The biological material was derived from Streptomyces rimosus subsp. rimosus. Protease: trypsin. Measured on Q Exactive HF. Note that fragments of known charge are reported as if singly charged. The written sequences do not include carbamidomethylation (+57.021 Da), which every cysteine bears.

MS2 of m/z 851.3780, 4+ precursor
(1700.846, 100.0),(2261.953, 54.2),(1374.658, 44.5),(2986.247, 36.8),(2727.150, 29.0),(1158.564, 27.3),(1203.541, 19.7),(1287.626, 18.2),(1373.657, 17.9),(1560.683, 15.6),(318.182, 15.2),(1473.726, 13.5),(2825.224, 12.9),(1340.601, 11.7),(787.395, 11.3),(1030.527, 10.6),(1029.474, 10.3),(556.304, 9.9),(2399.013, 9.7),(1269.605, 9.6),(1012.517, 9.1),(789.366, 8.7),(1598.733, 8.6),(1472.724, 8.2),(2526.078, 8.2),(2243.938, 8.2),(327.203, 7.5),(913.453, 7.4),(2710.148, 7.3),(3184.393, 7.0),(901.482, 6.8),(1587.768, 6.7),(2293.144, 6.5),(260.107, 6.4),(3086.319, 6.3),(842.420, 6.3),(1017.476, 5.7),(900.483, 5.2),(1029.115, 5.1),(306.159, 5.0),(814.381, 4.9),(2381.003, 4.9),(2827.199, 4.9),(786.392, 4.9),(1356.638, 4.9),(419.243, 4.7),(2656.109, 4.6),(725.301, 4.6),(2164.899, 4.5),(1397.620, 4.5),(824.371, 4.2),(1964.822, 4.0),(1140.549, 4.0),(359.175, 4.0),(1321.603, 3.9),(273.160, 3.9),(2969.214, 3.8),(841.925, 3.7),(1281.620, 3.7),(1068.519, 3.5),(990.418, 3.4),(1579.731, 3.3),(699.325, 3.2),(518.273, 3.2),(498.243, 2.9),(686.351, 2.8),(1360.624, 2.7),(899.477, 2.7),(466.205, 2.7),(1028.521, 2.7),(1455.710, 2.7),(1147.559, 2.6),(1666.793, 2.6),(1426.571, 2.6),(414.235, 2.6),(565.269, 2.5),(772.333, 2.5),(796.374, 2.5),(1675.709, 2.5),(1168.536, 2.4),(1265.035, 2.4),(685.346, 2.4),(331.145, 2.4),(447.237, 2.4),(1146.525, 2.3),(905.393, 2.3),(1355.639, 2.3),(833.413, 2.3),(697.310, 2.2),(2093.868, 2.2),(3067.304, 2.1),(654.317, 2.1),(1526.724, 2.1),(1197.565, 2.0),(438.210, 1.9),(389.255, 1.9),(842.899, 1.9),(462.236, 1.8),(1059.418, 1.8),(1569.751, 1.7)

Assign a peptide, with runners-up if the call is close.
1. FAVVCVAEGAHPAEGTMDYGHGEIDQYGHER [0.99]

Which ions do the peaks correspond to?
y4	498.243
y6	789.366
y8	1017.476
y9	1146.525
y10	1203.541
y11	1340.601
y12	1397.620
y13	1560.683
y14	1675.709
y17	1964.822
y18	2093.868
y19	2164.899
y20	2261.953
y21	2399.013
y24	2656.109
y25	2727.150
y27	2986.247
y28+++	1029.115
y29	3184.393
b3	318.182
y6-NH3	772.333
y20-H2O	2243.938
y21-H2O	2381.003
y25-NH3	2710.148
y27-NH3	2969.214
y28-H2O	3067.304
AHP internal	306.159
CVA internal	331.145
VVC internal	359.175

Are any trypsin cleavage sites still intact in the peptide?
Count: 0.

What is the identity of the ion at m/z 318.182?
m/z 318.182 = b3; the first 3 residues (FAV), charge 1+.

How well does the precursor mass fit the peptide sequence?
The error is 0.0 ppm relative to the theoretical m/z of 851.3780.

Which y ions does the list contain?
y4, y6, y8, y9, y10, y11, y12, y13, y14, y17, y18, y19, y20, y21, y24, y25, y27, y28 and y29.